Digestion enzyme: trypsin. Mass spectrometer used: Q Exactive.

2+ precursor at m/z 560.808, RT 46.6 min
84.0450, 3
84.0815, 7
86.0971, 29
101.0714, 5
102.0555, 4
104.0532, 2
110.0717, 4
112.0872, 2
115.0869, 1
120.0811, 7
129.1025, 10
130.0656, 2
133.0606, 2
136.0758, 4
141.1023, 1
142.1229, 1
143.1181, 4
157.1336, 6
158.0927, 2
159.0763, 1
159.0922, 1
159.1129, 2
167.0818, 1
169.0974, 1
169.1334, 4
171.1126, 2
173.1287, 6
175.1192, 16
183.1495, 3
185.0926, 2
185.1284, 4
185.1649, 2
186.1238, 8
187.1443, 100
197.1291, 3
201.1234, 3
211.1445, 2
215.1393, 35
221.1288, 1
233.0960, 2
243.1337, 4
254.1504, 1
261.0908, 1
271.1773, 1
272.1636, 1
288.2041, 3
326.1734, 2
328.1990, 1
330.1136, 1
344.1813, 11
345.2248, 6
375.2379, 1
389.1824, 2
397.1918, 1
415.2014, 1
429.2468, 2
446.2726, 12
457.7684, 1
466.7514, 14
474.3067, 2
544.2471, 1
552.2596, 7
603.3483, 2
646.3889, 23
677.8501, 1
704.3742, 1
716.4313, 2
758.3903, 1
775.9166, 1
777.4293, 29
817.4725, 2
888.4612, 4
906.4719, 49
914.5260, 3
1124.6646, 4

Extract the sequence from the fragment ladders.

The precursor is at m/z 560.808, its charge is 2+, and its neutral mass is 1119.601 Da.

y ions read from the C-terminal end; the starting point is water plus a proton (19.018):
y1 175.1192: +156.1014 = R
y2 288.2041: +113.0849 = L/I
y3 345.2248: +57.0207 = G
y4 446.2726: +101.0478 = T
y6 646.3889: +200.1163 = a gap that fits L/I + S, or T + V (order open)
y7 777.4293: +131.0404 = M
y8 906.4719: +129.0426 = E
Final y -> MH+: 214.14 = a gap that fits L/I + T (order open)

Take a proton (1.007) as the start and read the b series from the N-terminus:
b2 215.1393: +214.1320 = a gap that fits L/I + T (order open)
b3 344.1813: +129.0420 = E

Together the steps give [214.1320 Da]EM[200.1163 Da]TGLR, with each open stretch written as its mass. Each L may be isoleucine.

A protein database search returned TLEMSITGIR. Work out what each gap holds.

TL weighs 214.132, for the gap of 214.1320.
SI weighs 200.116, for the gap of 200.1163.
The peptide's calculated mass is 1119.596 Da.

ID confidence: 99%
Peak labels:
187.1443	a2
906.4719	y8
215.1393	b2
777.4293	y7
86.0971	immonium L/I
646.3889	y6
175.1192	y1
446.2726	y4
344.1813	b3
173.1287	internal SI-CO
345.2248	y3
243.1337	internal LE
143.1181	internal GI-CO
888.4612	y8-H2O
102.0555	immonium E
288.2041	y2
201.1234	internal SI
84.0450	immonium E-H2O
197.1291	b2-H2O
171.1126	internal GI
233.0960	internal EM-CO
429.2468	y4-NH3
158.0927	y1-NH3
112.0872	immonium R-NH3
326.1734	b3-H2O
104.0532	immonium M
544.2471	b5-H2O
271.1773	y2-NH3
159.0763	internal TG
328.1990	y3-NH3
261.0908	internal EM
Another precursor seems to contribute: LASVGKPLPTLEVSIR/3 at m/z 560.67, with b2 185.1284, y3 375.2379, y4 474.3067, y5 603.3483, y6 716.4313, y8 914.5260, y10 1124.6646